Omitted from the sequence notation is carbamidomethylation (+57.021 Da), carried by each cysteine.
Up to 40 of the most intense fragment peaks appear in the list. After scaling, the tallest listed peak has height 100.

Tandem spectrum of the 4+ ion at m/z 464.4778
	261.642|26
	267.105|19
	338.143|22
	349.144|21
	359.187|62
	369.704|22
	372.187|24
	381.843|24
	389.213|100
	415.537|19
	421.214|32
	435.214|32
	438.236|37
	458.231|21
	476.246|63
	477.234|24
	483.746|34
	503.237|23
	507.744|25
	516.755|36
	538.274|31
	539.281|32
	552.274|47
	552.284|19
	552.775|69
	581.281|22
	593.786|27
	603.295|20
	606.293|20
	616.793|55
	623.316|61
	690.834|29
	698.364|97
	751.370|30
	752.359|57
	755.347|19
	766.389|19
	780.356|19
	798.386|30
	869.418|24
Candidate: AEHLDRFPHEFSGGQK
Probability: 90%
Calculated monoisotopic mass: 1853.8809 Da
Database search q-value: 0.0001
Protein match: Glucose import ATP-binding protein GlcV (NEF87_000727, A0ABY6HNI6)
Protein positions: 160-175
Organism: Candidatus Lokiarchaeum
Observed mass: 1853.882 Da
Order not fixed by the main ion series: A1-H3, L4-F7, G13-K16
Peaks accounted for:
	261.642|26 (?)
	267.105|19 (?)
	338.143|22 (b3)
	349.144|21 (?)
	359.187|62 (?)
	369.704|22 (?)
	372.187|24 (y4-NH3)
	381.843|24 (?)
	389.213|100 (y4)
	415.537|19 (?)
	421.214|32 (?)
	435.214|32 (b7^2)
	438.236|37 (?)
	458.231|21 (y5-H2O)
	476.246|63 (y5)
	477.234|24 (?)
	483.746|34 (b8^2)
	503.237|23 (?)
	507.744|25 (?)
	516.755|36 (?)
	538.274|31 (?)
	539.281|32 (?)
	552.274|47 (b9^2)
	552.284|19 (?)
	552.775|69 (?)
	581.281|22 (?)
	593.786|27 (?)
	603.295|20 (?)
	606.293|20 (y6-NH3)
	616.793|55 (b10^2)
	623.316|61 (y6)
	690.834|29 (?)
	698.364|97 (?)
	751.370|30 (?)
	752.359|57 (y7)
	755.347|19 (?)
	766.389|19 (?)
	780.356|19 (?)
	798.386|30 (?)
	869.418|24 (b7)

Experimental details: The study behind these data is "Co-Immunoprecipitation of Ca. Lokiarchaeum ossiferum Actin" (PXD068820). The sample was taken from Candidatus Lokiarchaeum ossiferum. Recorded for this sample: material: formaldehyde-crosslinked cell lysate; treatment: anti-Lokiactin antibody pull-down; extract: immunoprecipitation, on-bead digest. The protein sample was treated with trypsin for digestion. Instrument = timsTOF HT.